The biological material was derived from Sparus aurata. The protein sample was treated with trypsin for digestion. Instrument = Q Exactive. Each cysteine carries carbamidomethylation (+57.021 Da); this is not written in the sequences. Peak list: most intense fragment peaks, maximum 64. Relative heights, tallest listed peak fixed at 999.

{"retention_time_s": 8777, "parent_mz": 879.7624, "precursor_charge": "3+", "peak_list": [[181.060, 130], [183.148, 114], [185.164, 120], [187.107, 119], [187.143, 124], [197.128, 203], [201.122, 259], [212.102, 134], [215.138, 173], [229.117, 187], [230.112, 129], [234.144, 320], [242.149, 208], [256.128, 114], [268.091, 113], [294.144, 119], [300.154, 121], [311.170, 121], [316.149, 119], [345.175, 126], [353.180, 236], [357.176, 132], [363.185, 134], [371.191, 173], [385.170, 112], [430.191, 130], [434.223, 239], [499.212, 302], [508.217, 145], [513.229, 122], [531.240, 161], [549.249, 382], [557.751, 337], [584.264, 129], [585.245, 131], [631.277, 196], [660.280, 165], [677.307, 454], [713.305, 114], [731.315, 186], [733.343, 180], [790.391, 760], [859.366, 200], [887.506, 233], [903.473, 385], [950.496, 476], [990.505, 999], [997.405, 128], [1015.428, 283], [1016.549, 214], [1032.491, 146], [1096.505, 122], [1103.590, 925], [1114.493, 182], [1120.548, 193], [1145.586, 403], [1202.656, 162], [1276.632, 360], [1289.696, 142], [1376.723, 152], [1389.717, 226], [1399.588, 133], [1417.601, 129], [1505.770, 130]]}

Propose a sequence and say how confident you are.
QTVSDAEQSSVESSVISLLQDAESK
Confidence: 99%
Could also be: none

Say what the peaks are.
990.505 = y9, 1103.590 = y10, 790.391 = y7, 677.307 = y6, 903.473 = y8, 549.249 = y5, 234.144 = y2, 1015.428 = b10-H2O, 201.122 = int TV, 434.223 = y4, 242.149 = int LQ, 229.117 = int VE, 731.315 = b7, 1114.493 = b11-H2O, 660.280 = y6-NH3, 1202.656 = y11, 531.240 = b5, 1376.723 = y13, 1289.696 = y12, 363.185 = y3, 212.102 = b2-H2O, 357.176 = int LQD, 585.245 = b6-NH3, 1505.770 = y14, 230.112 = b2, 1417.601 = b14-H2O, 584.264 = b6-H2O, 345.175 = y3-H2O, 513.229 = b5-H2O, 311.170 = b3-H2O, 187.107 = int VS, 316.149 = int SVE, 713.305 = b7-H2O

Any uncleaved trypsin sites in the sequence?
It has none.

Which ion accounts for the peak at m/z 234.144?
m/z 234.144: y2, the last 2 residues (SK), charge 1+.

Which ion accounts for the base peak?
m/z 990.505 is y9: the last 9 residues (SLLQDAESK), charge 1+.